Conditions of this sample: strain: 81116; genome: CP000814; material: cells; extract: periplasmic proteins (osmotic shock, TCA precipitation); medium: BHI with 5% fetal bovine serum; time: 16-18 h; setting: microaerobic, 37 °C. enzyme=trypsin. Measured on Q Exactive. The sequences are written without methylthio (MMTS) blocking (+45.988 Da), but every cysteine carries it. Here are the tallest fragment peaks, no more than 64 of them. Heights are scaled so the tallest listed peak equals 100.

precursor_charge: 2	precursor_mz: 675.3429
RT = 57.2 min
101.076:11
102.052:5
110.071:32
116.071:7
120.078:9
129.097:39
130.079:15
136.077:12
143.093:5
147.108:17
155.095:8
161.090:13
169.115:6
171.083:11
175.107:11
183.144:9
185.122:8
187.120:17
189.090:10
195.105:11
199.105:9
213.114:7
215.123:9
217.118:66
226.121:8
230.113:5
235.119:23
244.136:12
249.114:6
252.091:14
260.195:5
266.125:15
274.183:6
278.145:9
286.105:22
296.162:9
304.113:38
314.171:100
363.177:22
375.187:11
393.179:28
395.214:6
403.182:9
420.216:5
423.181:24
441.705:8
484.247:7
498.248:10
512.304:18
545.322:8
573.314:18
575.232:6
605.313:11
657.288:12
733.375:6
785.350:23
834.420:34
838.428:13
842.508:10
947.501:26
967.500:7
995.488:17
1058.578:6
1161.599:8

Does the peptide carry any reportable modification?
None.

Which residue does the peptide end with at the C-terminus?
Lysine, written K.

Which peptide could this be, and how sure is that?
TSDVITQSEEIK (prob. 99%)

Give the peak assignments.
ion	m/z
y_2	260.195
y_5	605.313
y_6	733.375
y_7	834.420
y_8	947.501
y_10	1161.599
b_2	189.090
b_3	304.113
b_4	403.182
b_3-H2O	286.105
a_2	161.090
a_4	375.187

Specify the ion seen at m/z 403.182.
The peak at m/z 403.182 is assigned to b_4, which represents the first 4 residues (TSDV), charge 1+.